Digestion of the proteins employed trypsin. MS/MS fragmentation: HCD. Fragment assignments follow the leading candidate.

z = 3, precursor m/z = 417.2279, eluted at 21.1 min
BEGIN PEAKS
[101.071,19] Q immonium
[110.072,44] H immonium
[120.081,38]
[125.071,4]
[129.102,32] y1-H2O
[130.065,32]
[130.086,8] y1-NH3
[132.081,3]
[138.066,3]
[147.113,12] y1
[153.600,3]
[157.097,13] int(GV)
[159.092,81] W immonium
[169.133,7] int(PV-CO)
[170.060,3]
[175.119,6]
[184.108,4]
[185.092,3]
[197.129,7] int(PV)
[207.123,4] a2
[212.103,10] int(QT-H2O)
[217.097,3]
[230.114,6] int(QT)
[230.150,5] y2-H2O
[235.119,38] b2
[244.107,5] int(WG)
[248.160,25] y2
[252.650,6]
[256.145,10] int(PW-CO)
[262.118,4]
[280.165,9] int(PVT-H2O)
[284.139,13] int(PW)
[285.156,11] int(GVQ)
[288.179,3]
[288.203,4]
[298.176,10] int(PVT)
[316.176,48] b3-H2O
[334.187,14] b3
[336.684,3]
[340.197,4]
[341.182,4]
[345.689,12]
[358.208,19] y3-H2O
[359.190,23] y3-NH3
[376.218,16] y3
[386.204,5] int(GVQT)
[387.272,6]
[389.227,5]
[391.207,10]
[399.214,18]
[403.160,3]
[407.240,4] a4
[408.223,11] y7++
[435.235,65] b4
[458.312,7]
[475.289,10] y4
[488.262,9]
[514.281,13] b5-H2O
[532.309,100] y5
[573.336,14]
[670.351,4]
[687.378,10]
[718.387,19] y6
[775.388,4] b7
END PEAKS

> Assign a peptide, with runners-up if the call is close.
HPVTPWGVQTK
Probability correct: 99%
Competing matches: none close
Another precursor seems to contribute: FNDAVIR (2+), giving y1 = 175.119 | b2 = 262.118 | y2 = 288.203 | y3 = 387.272 | y4 = 458.312 | y5 = 573.336 | y6 = 687.378